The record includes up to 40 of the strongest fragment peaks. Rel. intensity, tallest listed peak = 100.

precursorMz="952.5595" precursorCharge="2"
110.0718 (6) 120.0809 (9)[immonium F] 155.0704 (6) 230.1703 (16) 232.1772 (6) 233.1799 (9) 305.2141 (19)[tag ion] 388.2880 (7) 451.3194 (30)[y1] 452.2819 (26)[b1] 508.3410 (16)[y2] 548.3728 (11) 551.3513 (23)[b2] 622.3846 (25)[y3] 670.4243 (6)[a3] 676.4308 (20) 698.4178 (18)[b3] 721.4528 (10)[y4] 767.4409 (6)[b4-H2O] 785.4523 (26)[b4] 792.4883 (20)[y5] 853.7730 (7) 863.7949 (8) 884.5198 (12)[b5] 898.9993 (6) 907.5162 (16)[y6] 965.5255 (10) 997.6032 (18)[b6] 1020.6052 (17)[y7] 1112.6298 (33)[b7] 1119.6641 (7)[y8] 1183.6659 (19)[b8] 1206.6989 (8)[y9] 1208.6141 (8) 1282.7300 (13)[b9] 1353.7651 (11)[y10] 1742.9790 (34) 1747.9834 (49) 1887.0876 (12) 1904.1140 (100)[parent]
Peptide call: [TMTpro]-FVFSVLDAVNGK[TMTpro]
Probability correct: 99%
Modified residues: a TMTpro tag on the N-terminus and a TMTpro tag on K12 | Chemical formula: C77[13C]14H144N16[15N]4O23 | Matched intensity: 70% | Cleavages seen: 11 of 11 | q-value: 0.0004 | Source protein: Malate dehydrogenase (MDH2, A0A9F2WB68) | Protein's organism: Python bivittatus

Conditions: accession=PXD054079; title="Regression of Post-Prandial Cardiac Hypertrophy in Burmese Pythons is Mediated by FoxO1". Taxon: Python bivittatus. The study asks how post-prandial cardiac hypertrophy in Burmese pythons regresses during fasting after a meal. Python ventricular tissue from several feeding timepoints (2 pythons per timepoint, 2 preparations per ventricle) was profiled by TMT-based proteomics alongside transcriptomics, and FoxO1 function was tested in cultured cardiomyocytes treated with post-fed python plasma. Experimental condition: material: heart ventricle tissue; mixed: pooled feeding timepoints (TMT multiplex). Proteins were subjected to digestion with trypsin. Note that the instrument was Q Exactive HF-X. Fragment m/z values are singly charged equivalents where a charge could be assigned, and as recorded otherwise.